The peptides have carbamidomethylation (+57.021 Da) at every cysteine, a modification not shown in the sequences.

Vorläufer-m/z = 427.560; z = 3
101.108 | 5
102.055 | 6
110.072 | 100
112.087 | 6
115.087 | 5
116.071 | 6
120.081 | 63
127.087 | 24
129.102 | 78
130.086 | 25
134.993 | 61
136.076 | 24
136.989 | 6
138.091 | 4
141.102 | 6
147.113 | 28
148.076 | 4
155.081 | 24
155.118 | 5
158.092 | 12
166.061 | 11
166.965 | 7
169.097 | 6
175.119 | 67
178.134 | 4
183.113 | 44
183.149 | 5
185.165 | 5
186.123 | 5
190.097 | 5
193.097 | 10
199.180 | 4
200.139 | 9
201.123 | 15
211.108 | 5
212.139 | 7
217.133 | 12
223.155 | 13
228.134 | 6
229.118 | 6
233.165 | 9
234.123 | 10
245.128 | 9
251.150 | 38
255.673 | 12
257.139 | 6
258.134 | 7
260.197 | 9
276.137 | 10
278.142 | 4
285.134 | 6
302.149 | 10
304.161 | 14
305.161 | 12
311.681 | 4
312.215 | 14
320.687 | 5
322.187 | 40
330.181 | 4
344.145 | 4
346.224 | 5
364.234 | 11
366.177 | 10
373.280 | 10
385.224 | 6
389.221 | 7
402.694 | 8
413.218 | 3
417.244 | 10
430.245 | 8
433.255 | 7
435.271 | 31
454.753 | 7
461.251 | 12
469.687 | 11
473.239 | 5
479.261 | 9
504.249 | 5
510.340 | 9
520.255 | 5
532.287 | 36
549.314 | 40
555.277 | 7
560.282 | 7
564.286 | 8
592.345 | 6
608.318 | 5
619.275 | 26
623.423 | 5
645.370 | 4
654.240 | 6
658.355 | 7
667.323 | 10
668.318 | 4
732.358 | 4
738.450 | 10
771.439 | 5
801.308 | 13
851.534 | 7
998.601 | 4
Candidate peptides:
1. M[+15.9949]KLDDLNLFR, probability 99%
Share of listed intensity explained: 29%; Backbone bonds with an ion: 8 of 9; Protein: Transcriptional regulator AphB (aphB, B6EJ38); Protein's organism: Aliivibrio salmonicida; Neutral mass: 1279.658 Da; Residues the ladder does not order: M1-K2
Peaks accounted for:
ion	m/z
imm K	101.108
imm R-17	112.087
imm F	120.081
y1-17	158.092
y1	175.119
b2-64	212.139
b2	276.137
y2-17	305.161
y2	322.187
internal-LDD	344.145
b3	389.221
y3	435.271
b4	504.249
y4-17	532.287
y4	549.314
b5-64	555.277
b5	619.275
y5-17	645.370
b6	732.358
Further peaks fit a co-eluting peptide: KGPFIDLHLLK [z=3] - y1 147.113, b2 186.123, y2 260.197, y3 373.280, b4 430.245, y4 510.340, y5 623.423, b6 658.355, y6 738.450, b7 771.439, y7 851.534, y8 998.601

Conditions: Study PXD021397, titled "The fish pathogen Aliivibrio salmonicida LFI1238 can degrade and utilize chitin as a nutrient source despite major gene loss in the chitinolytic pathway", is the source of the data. Organism: Aliivibrio salmonicida LFI1238. Sample conditions: strain: LFI1238; medium: minimal medium with 1% beta-chitin as sole carbon source; time: mid-exponential phase. The sample was digested using trypsin. Peptides were fragmented with HCD and the spectra were recorded on Q Exactive.